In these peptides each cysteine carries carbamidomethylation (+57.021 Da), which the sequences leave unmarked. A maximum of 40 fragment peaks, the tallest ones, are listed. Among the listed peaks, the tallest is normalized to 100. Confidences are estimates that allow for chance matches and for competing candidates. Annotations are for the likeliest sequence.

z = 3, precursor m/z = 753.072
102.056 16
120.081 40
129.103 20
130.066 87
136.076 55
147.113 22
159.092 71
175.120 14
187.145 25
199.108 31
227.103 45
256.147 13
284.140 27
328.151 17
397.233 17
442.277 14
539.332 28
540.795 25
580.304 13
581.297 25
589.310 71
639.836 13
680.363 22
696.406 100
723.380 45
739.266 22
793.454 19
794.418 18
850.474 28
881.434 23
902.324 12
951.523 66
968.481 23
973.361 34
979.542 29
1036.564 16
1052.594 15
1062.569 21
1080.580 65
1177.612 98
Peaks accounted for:
* 147.113 = y1 +K
* 581.297 = y5
* 680.363 = y6 +V
* 850.474 = y8 +GL
* 951.523 = y9 +T
* 1177.612 = y11 +PE
* 589.310 = y11^2
* 639.836 = y12^2 +T
* 696.406 = b6
* 793.454 = b7 +P
* 397.233 = b7^2
* 979.542 = b8 +W
* 1080.580 = b9 +T
* 540.795 = b9^2
* 129.103 = y1-H2O
* 580.304 = y11-H2O^2
* 1062.569 = b9-H2O
* 1052.594 = a9
* 199.108 = TP internal
* 227.103 = PE internal
* 256.147 = PW-CO internal
* 284.140 = PW internal
* 328.151 = TPE internal
* 102.056 = immonium E
* 120.081 = immonium F
* 159.092 = immonium W
Sequence: IRLSPEPWTPETGLVTDAFK [high, 90%]
Mods: none
Calculated monoisotopic mass: 2256.1790 Da
Matched intensity: 69%
Backbone bonds with an ion: 9 of 19
Taxon: Homo sapiens
Order not fixed by the main ion series: I1-E6, P10-E11, G13-L14, T16-F19

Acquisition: The sample was obtained from Homo sapiens. Recorded for this sample: material: cell line; strain: IGROV1. The peptides come from proteins digested with trypsin. Fragmentation was done with HCD.